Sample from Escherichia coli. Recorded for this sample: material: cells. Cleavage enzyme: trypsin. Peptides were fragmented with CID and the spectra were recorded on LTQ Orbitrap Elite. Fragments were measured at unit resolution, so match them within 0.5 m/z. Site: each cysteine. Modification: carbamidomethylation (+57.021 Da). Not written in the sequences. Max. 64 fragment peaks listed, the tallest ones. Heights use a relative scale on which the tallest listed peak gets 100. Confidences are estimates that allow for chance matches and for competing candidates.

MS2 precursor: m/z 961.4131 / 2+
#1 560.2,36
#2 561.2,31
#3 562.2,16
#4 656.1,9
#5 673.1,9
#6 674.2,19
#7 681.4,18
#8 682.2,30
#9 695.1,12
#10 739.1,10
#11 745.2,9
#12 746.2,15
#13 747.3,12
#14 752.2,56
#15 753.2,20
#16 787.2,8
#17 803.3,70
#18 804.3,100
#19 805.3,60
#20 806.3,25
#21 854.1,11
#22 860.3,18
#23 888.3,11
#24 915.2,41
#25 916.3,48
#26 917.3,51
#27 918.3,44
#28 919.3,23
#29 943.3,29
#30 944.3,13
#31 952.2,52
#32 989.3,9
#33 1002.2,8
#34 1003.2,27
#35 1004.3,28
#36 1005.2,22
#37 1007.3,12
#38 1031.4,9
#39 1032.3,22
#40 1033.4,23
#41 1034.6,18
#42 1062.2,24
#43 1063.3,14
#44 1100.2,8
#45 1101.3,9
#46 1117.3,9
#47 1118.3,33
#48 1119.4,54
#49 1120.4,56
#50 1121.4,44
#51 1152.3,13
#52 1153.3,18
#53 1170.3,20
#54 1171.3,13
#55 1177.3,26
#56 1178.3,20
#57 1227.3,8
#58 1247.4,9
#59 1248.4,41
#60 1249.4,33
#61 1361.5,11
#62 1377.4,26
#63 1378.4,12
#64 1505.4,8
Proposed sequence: SEVTQEADFYGSMDGASK
Certainty: high, 99%
Also possible: none close
Molecular formula: C80H120N20O33S
Mass error: +3.6 ppm
Explained intensity: 38%
Cleavages seen: 9 of 17
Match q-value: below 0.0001
Organism: Escherichia coli
Observed mass: 1920.812 Da
Fragment assignments:
y15^2+: 804.3
y8: 752.2
precursor-H2O^2+: 952.2
y12: 1248.4
y9: 915.2
y12 M+1: 1249.4
y13: 1377.4
y11: 1177.3
y10: 1062.2
b10: 1170.3
y11 M+1: 1178.3
b6: 674.2
b8: 860.3
b10-NH3: 1153.3
y10 M+1: 1063.3
b10 M+1: 1171.3
b10-H2O: 1152.3
b9: 1007.3
y13 M+1: 1378.4
y7: 695.1
b6-H2O: 656.1
b7: 745.2
b9-H2O: 989.3
b11: 1227.3
y14: 1505.4